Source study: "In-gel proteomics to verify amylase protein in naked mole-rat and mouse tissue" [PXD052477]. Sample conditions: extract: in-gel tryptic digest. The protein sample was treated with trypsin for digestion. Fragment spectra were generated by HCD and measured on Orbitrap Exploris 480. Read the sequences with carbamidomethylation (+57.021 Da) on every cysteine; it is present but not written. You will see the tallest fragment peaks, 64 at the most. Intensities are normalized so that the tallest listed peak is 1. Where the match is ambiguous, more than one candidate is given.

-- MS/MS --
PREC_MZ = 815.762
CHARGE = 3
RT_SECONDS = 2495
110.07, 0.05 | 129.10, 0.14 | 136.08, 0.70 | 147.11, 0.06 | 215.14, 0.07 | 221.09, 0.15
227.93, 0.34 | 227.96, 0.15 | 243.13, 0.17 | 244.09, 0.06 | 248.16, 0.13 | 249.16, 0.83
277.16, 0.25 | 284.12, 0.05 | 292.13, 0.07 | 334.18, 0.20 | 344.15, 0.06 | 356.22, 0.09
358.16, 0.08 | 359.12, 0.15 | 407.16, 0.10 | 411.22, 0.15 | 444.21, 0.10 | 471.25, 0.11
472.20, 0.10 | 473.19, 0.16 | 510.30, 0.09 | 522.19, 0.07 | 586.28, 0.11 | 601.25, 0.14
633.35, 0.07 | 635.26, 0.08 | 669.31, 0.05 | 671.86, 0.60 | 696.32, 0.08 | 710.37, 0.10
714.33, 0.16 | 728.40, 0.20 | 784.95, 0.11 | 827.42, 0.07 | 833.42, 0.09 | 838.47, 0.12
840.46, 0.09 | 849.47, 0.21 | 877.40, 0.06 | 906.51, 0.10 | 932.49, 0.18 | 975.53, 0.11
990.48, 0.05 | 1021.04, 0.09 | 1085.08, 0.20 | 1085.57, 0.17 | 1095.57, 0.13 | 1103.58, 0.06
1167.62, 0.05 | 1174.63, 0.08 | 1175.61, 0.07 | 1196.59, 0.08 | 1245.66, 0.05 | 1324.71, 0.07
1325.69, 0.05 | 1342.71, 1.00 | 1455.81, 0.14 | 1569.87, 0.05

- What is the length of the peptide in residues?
  Its length is 22 residues.

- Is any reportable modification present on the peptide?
  None.

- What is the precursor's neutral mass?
  It is 2444.264 Da, since (m/z − 1.00728) × 3 gives that value.

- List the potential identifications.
  IYGADDIELLPAAQHKAEVYTK - 0.99

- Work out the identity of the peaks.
  147.11 y1
248.16 y2
411.22 y3
510.30 y4
710.37 y6
838.47 y7
975.53 y8
1174.63 y10
1245.66 y11
671.86 y12(2+)
1455.81 y13
728.40 y13(2+)
784.95 y14(2+)
849.47 y15(2+)
1021.04 y18(2+)
1085.08 y20(2+)
277.16 b2
334.18 b3
635.26 b6
877.40 b8
990.48 b9
1103.58 b10
1342.71 b13
129.10 y1-H2O
1324.71 y12-H2O
1325.69 y12-NH3
840.46 y15-H2O(2+)
1085.57 b10-H2O
249.16 a2
215.14 internal-IE-CO
221.09 internal-YG
243.13 internal-IE
244.09 internal-GAD
292.13 internal-YGA
344.15 internal-DDI
356.22 internal-IEL
358.16 internal-DIE
359.12 internal-GADD
407.16 internal-YGAD
471.25 internal-DIEL
473.19 internal-DDIE
633.35 internal-PAAQHK
110.07 imm H
136.08 imm Y

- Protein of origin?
  C-1-tetrahydrofolate synthase, cytoplasmic (Mthfd1, A0AAX6QQE2, Heterocephalus glaber), residues 859 to 880 (other genes whose proteins hold it: 1).

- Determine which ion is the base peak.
  m/z 1342.71 is b13: the first 13 residues (IYGADDIELLPAA), charge 1+.